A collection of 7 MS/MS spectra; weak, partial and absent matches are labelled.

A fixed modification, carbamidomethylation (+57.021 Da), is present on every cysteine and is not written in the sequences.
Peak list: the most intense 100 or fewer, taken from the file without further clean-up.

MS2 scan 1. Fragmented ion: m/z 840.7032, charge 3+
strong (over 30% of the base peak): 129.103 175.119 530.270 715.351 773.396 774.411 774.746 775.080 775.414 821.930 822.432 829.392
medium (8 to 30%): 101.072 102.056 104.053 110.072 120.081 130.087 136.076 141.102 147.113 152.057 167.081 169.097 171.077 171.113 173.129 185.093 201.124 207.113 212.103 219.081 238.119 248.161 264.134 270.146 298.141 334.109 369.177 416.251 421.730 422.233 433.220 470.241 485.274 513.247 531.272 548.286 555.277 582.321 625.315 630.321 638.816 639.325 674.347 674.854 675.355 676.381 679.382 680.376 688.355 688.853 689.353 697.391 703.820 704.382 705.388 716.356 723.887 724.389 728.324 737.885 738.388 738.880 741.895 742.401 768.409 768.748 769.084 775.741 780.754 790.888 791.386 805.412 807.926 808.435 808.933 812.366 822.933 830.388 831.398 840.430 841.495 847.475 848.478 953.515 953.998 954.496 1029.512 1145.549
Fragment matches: 175.12 (y1) | 433.22 (y4) | 530.27 (y5) | 715.35 (y7) | 829.39 (y8) | 1029.51 (y10) | 548.29 (b4) | 704.38 (b6) | 513.25 (y5-NH3) | 812.37 (y8-NH3) | 773.40 (b7-H3PO4) | 1145.55 (b11-H3PO4) | 638.82 (b12-H3PO4 2+) | 676.38 (a6) | 334.11 (int. SMD) | 101.07 (Imm-Q) | 104.05 (Imm-M) | 136.08 (Imm-Y) | 531.27 (y5 iso1) | 705.39 (b6 iso1) | 716.36 (y7 iso1) | 830.39 (y8 iso1) | 831.40 (y8 iso2)
Likeliest peptide: RLYDGVS[+79.9663]PSTSMDSINGQPSGNR selected as M+2 [0.95]
Calculated mass: 2517.0955 Da
Matched intensity: 28%
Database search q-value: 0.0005
Source protein: Class E vacuolar protein-sorting machinery protein HSE1 (NCU06500, Q7RYH5)
Protein positions: 287-309
Measured neutral mass: 2519.088 Da (M+2 peak)

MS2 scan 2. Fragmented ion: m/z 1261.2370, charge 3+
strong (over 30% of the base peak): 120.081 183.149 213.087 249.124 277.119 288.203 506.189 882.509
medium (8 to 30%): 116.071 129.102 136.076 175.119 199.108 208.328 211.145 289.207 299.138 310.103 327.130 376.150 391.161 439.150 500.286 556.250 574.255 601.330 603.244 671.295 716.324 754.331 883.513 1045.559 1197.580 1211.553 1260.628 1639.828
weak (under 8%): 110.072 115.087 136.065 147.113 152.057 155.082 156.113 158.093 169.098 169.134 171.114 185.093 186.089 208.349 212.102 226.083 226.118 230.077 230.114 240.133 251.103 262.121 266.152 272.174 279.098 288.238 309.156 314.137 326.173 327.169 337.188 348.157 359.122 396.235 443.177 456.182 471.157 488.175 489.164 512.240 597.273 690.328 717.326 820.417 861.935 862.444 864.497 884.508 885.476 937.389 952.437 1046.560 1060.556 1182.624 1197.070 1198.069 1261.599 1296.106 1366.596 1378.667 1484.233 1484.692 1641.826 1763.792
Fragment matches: 175.12 (y1) | 288.20 (y2) | 500.29 (y4) | 601.33 (y5) | 882.51 (y8) | 1045.56 (y9) | 1182.62 (y10) | 1639.83 (y14) | 820.42 (y14 2+) | 277.12 (b2) | 391.16 (b3) | 506.19 (b4) | 603.24 (b5) | 716.32 (b6) | 158.09 (y1-NH3) | 864.50 (y8-H2O) | 861.94 (y15-H3PO4 2+) | 1197.07 (y21-H3PO4 2+) | 488.18 (b4-H2O) | 489.16 (b4-NH3) | 249.12 (a2) | 171.11 (int. PT-CO) | 183.15 (int. PL-CO) | 185.09 (int. DP-CO) | 199.11 (int. PT) | 211.15 (int. PL) | 212.10 (int. TQ-H2O) | 213.09 (int. DP) | 230.08 (int. ND) | 230.11 (int. TQ) | 251.10 (int. DY-CO) | 279.10 (int. DY) | 309.16 (int. PTQ-H2O) | 314.14 (int. PTD) | 326.17 (int. DPL) | 327.13 (int. NDP) | 327.17 (int. PTQ) | 359.12 (int. END) | 376.15 (int. PDY) | 443.18 (int. PTDE) | 574.26 (int. PDYPT) | 110.07 (Imm-H) | 120.08 (Imm-F) | 136.08 (Imm-Y) | 289.21 (y2 iso1) | 717.33 (b6 iso1) | 862.44 (y15-H3PO4 2+ iso1) | 883.51 (y8 iso1) | 1046.56 (y9 iso1) | 1197.58 (y21-H3PO4 2+ iso1)
Likeliest peptide: FENDPLPDYPTPTDELDT[+79.9663]PTQMHYPIATPDLR selected as M+2 [0.95]
Calculated mass: 3778.6750 Da
Matched intensity: 72%
Source protein: Involucrin repeat protein (NCU02793, V5IRA6)
Protein positions: 438-469
Measured neutral mass: 3780.689 Da (M+2 peak)

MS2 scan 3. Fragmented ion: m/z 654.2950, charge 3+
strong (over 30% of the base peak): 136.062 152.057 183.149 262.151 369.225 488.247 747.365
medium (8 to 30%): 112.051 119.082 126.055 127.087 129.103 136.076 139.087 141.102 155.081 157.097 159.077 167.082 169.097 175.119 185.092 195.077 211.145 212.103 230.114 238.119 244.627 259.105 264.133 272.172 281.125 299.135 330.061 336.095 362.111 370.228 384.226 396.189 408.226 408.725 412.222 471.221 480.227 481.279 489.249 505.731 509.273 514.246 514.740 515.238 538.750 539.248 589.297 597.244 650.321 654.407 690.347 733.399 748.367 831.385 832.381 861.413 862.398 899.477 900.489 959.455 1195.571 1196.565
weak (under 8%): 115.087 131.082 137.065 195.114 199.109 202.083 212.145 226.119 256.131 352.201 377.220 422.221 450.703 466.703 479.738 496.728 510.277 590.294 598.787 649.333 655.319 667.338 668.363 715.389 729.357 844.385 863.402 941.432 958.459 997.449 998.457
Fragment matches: 175.12 (y1) | 262.15 (y2) | 488.25 (y4) | 244.63 (y4 2+) | 589.30 (y5) | 690.35 (y6) | 747.37 (y7) | 861.41 (y8) | 958.46 (y9) | 479.74 (y9 2+) | 159.08 (b2) | 256.13 (b3) | 667.34 (b7) | 471.22 (y4-NH3) | 729.36 (y7-H2O) | 844.39 (y8-NH3) | 941.43 (y9-NH3) | 514.25 (y10-H3PO4 2+) | 1195.57 (y12-H3PO4) | 238.12 (b3-H2O) | 649.33 (b7-H2O) | 650.32 (b7-NH3) | 131.08 (a2) | 281.13 (int. PSN-H2O) | 299.14 (int. PSN) | 336.10 (int. PAS[+79.9663]) | 396.19 (int. PPSN) | 412.22 (int. PSNL) | 509.27 (int. PPSNL) | 489.25 (y4 iso1) | 510.28 (int. PPSNL iso1) | 748.37 (y7 iso1) | 959.46 (y9 iso1) | 1196.57 (y12-H3PO4 iso1)
Likeliest peptide: TGPPSNLPAS[+79.9663]PNGTTPESR selected as M+1 [0.90]
Calculated mass: 1958.8735 Da
Matched intensity: 35%
Source protein: Nuclear import and export protein Msn5 (NCU02387, Q7S4P7)
Protein positions: 1012-1030
Measured neutral mass: 1959.863 Da (M+1 peak)

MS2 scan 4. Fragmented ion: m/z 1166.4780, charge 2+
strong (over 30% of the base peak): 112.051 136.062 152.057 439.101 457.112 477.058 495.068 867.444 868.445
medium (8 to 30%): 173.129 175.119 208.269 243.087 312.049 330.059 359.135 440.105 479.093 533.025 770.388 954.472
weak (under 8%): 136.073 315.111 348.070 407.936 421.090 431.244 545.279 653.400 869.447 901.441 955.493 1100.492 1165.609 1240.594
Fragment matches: 175.12 (y1) | 431.24 (y4) | 545.28 (y5) | 770.39 (y8) | 867.44 (y9) | 954.47 (y10) | 1240.59 (y14) | 173.13 (a2) | 136.07 (Imm-Y) | 868.45 (y9 iso1) | 869.45 (y9 iso2)
Likeliest peptide: TVDSDSGY[+79.9663]GEGSAASPPGANAANR selected as M+1 [0.25]; or TVDSDSGYGEGSAAS[+79.9663]PPGANAANR selected as M+1 [0.20]; or T[+79.9663]VDSDSGYGEGSAASPPGANAANR selected as M+1 [0.15]; or TVDSDSGYGEGS[+79.9663]AASPPGANAANR selected as M+1 [0.10]
The doubt is over which residue is modified.
Measured neutral mass: 2330.941 Da (M+1 peak)

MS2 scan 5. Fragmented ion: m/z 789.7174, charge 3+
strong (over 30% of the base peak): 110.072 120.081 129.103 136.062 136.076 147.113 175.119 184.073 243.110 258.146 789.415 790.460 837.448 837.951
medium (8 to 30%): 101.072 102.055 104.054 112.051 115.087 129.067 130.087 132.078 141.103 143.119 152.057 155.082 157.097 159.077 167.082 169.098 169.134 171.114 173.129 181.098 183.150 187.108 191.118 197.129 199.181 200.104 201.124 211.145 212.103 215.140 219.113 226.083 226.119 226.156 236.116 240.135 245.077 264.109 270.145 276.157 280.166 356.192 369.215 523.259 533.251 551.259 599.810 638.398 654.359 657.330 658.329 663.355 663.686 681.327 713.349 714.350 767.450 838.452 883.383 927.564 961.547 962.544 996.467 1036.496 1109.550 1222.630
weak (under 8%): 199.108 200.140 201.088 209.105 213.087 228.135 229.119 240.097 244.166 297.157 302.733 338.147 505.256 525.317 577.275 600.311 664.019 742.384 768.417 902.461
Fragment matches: 147.11 (y1) | 276.16 (y2) | 713.35 (y6) | 1036.50 (y9) | 837.45 (y15 2+) | 129.10 (y1-H2O) | 130.09 (y1-NH3) | 258.15 (y2-H2O) | 101.07 (Imm-Q) | 102.06 (Imm-E) | 110.07 (Imm-H) | 714.35 (y6 iso1) | 837.95 (y15 2+ iso1) | 838.45 (y15 2+ iso2)
Likeliest peptide: T[+79.9663]SHSSIPTAVIRPPEPPQDEK selected as M+1 [0.25]; or TSHSS[+79.9663]IPTAVIRPPEPPQDEK selected as M+1 [0.15]; or TS[+79.9663]HSSIPTAVIRPPEPPQDEK selected as M+1 [0.15]; or TSHS[+79.9663]SIPTAVIRPPEPPQDEK selected as M+1 [0.15]
The doubt is over which residue is modified.
Measured neutral mass: 2366.130 Da (M+1 peak)

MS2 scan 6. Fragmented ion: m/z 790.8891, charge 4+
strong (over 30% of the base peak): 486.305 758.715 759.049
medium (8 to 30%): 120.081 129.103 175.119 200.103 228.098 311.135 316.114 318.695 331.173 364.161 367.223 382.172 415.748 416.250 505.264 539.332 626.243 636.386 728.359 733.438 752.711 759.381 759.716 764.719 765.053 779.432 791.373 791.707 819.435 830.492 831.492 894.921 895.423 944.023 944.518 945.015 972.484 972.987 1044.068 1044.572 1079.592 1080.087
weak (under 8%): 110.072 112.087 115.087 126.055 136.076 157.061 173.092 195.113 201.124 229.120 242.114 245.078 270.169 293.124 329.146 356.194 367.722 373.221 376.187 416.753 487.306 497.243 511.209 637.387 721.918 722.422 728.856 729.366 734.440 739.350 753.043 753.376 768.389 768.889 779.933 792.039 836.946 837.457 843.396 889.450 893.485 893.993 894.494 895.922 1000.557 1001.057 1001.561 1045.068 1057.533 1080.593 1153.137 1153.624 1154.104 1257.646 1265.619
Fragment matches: 175.12 (y1) | 539.33 (y5) | 270.17 (y5 2+) | 636.39 (y6) | 318.70 (y6 2+) | 733.44 (y7) | 367.22 (y7 2+) | 830.49 (y8) | 415.75 (y8 2+) | 721.92 (y14 2+) | 779.43 (y15 2+) | 836.95 (y16 2+) | 893.49 (y17 2+) | 944.02 (y18 2+) | 1000.56 (y19 2+) | 1044.07 (y20 2+) | 1079.59 (y21 2+) | 1153.14 (y22 2+) | 768.89 (y29 4+) | 157.06 (b2-H3PO4) | 228.10 (b3-H3PO4) | 329.15 (b4-H3PO4) | 242.11 (int. PSG) | 316.11 (int. AED) | 376.19 (int. DLF) | 112.09 (Imm-R-NH3) | 120.08 (Imm-F) | 367.72 (y7 2+ iso1) | 416.25 (y8 2+ iso1) | 416.75 (y8 2+ iso2) | 637.39 (y6 iso1) | 722.42 (y14 2+ iso1) | 734.44 (y7 iso1) | 779.93 (y15 2+ iso1) | 831.49 (y8 iso1) | 893.99 (y17 2+ iso1) | 894.49 (y17 2+ iso2) | 944.52 (y18 2+ iso1) | 945.02 (y18 2+ iso2) | 1001.06 (y19 2+ iso1) | 1001.56 (y19 2+ iso2) | 1044.57 (y20 2+ iso1) | 1045.07 (y20 2+ iso2) | 1080.09 (y21 2+ iso1) | 1080.59 (y21 2+ iso2)
Likeliest peptide: SS[+79.9663]ATAEDLFASITLDDRPSGSKPPPPPVAR selected as M+1 [0.50]; or S[+79.9663]SATAEDLFASITLDDRPSGSKPPPPPVAR selected as M+1 [0.40]; or SSAT[+79.9663]AEDLFASITLDDRPSGSKPPPPPVAR selected as M+1 [0.10]
The doubt is over which residue is modified.
Source protein: Pal1-domain-containing protein (NCU00687, Q7SHW7)
Protein positions: 86-115
Measured neutral mass: 3159.527 Da (M+1 peak)

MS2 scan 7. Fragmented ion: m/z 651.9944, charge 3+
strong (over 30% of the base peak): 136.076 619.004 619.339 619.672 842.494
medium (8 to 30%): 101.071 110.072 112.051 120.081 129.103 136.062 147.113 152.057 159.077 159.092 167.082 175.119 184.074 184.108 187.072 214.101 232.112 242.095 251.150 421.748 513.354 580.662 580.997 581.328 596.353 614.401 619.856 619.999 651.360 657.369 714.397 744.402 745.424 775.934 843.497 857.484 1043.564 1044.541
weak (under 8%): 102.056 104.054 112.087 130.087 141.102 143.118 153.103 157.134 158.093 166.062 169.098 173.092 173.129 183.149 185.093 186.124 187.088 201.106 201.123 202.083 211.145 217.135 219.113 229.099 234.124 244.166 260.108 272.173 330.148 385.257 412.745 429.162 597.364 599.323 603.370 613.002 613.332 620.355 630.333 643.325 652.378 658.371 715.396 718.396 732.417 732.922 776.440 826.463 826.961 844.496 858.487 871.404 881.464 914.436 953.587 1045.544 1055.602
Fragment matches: 147.11 (y1) | 513.35 (y4) | 614.40 (y5) | 842.49 (y7) | 421.75 (y7 2+) | 1055.60 (y9) | 202.08 (b2) | 129.10 (y1-H2O) | 130.09 (y1-NH3) | 597.36 (y5-NH3) | 412.75 (y7-H2O 2+) | 619.86 (y11-NH3 2+) | 184.07 (b2-H2O) | 914.44 (b9-H3PO4) | 619.00 (precursor-H3PO4 3+) | 330.15 (int. PMT) | 104.05 (Imm-M) | 112.09 (Imm-R-NH3) | 619.34 (precursor-H3PO4 3+ iso1) | 619.67 (precursor-H3PO4 3+ iso2) | 620.36 (y11-NH3 2+ iso1) | 843.50 (y7 iso1) | 844.50 (y7 iso2)
Likeliest peptide: SNS[+79.9663]KSNSINVPMTPIRK selected as M+1 [0.35]; or SNSKS[+79.9663]NSINVPMTPIRK selected as M+1 [0.25]; or S[+79.9663]NSKSNSINVPMTPIRK selected as M+1 [0.20]; or SNSKSNS[+79.9663]INVPMTPIRK selected as M+1 [0.15]
The doubt is over which residue is modified.
Source protein: Calcium-transporting ATPase (nca-2, Q1K6I5)
Protein positions: 1310-1326
Measured neutral mass: 1952.961 Da (M+1 peak)

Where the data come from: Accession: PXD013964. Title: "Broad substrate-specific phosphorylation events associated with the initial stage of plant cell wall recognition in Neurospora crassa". The biological source of the sample is Neurospora crassa. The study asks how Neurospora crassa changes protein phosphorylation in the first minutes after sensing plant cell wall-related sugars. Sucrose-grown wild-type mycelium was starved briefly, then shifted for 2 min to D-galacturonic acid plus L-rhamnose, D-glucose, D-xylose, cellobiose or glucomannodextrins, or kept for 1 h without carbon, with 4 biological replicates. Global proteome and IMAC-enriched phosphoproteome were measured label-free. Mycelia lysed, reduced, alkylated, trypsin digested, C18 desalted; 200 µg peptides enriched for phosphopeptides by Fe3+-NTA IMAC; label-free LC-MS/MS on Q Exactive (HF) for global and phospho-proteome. Proteins were subjected to digestion with trypsin.